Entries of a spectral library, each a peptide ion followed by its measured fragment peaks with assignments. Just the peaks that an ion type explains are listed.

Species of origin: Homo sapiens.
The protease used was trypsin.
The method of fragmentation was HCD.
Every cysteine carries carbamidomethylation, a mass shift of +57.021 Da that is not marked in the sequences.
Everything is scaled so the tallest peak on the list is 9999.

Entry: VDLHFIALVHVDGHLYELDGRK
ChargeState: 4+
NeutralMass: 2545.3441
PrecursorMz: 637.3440
mz_array: [110.072,136.076,251.151,360.235,465.245,475.262,497.272,513.595,555.548,555.800,583.819,584.070,584.320,588.348,594.312,612.313,612.574,633.091,653.675,694.709,701.361,717.389,725.397,740.396,740.728,769.888,777.415,796.435,819.423,880.451,909.518,993.537,1008.593]
intensity_array: [9999,2910,2882,6443,2465,3841,2036,4489,2858,2202,3669,3163,3866,5469,1914,2198,1819,1968,2013,2547,4254,7714,1866,1917,3129,4834,5360,4073,1838,9385,3606,2271,2492]
label: ["Imm-H","Imm-Y","internal-LH","y3","b4","y4","y8++","y13+++","y19++++","y19++++ 13C","y20++++","y20++++ 13C","a5","y5","y10++","b5","y21++++","precursor-NH3++++","b17+++","y18+++","y12++","y6","b6","y19+++","y19+++ 13C","y13++","b14++","b7","y14++","y7","b8","y8","b9"]
Estimated confidence: 0.99